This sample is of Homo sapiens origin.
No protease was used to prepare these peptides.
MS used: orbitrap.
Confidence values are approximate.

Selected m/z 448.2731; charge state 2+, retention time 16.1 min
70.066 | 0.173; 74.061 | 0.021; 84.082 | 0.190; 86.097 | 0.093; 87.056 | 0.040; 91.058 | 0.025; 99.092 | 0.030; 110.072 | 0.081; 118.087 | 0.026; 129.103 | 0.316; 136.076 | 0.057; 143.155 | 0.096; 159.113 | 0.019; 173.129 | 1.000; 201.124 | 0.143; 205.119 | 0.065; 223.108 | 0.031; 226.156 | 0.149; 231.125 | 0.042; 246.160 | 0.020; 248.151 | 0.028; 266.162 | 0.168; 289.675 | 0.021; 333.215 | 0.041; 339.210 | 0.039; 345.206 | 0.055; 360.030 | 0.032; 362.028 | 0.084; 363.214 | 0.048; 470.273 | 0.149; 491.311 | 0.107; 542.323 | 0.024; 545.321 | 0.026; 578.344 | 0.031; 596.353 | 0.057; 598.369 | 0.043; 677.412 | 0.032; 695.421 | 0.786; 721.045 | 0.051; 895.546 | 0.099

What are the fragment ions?
P immonium at 70.07 | K-NH3 immonium at 84.08 | L/I immonium at 86.10 | H immonium at 110.07 | y1 at 118.09 | a2 at 173.13 | b2 at 201.12 | y2 at 205.12 | internal-PK at 226.16 | internal-KH at 266.16 | y3 at 333.22 | y6-H2O++ at 339.21 | internal-PKH at 363.21 | y4 at 470.27 | internal-PKHK at 491.31 | b5-H2O at 545.32 | internal-PKHKS at 578.34 | y5 at 598.37 | y6-H2O at 677.41 | y6 at 695.42

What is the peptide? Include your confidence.
SLPKHKSV
Reliability: 99%
Could also be: none

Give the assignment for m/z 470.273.
The ion at m/z 470.273 is y4, corresponding to the last 4 residues (HKSV), charge 1+.

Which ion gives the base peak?
The ion at m/z 173.129 is a2, corresponding to the first 2 residues (SL), charge 1+, minus CO.

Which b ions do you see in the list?
b2.